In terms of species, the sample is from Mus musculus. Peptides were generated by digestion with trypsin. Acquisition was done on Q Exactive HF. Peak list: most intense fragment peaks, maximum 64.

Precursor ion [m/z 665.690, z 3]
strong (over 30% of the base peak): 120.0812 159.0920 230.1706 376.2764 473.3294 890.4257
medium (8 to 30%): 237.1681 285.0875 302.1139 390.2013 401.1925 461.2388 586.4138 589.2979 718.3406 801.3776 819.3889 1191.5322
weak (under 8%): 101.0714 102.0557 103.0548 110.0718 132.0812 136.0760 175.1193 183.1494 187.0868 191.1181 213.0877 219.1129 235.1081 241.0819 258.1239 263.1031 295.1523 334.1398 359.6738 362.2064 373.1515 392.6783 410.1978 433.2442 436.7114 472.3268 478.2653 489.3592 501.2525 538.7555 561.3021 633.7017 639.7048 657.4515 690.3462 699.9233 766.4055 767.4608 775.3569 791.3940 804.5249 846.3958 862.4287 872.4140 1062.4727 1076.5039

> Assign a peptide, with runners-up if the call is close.
(+229.16)-C(+57.02)AQETAWDFALPK(+229.16)
Confidence: near certain
Not ruled out: none

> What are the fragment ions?
473.3294 -> y2+ | 159.0920 -> immonium W | 376.2764 -> y1+ | 890.4257 -> b6+ | 120.0812 -> immonium F | 230.1706 -> whole tag | 718.3406 -> b4+ | 819.3889 -> b5+ | 589.2979 -> b3+ | 1191.5322 -> b8+ | 461.2388 -> b2+ | 801.3776 -> b5-H2O+ | 302.1139 -> internal-WD | 390.2013 -> b1+ | 237.1681 -> y2++ | 586.4138 -> y3+ | 872.4140 -> b6-H2O+ | 235.1081 -> internal-DF-CO | 263.1031 -> internal-DF | 657.4515 -> y4+ | 690.3462 -> a4+ | 862.4287 -> a6+ | 102.0557 -> immonium E | 791.3940 -> a5+ | 373.1515 -> internal-AWD | 258.1239 -> internal-AW | 561.3021 -> a3+ | 804.5249 -> y5+ | 362.2064 -> a1+ | 433.2442 -> a2+ | 334.1398 -> internal-DFA | 101.0714 -> immonium Q | 219.1129 -> internal-FA | 191.1181 -> internal-FA-CO | 1076.5039 -> b7+

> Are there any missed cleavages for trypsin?
There are none.

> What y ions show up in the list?
y1, y2, y3, y4 and y5.

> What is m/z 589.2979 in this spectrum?
Peak m/z 589.2979 -> b3+: the first 3 residues (CAQ), charge 1+.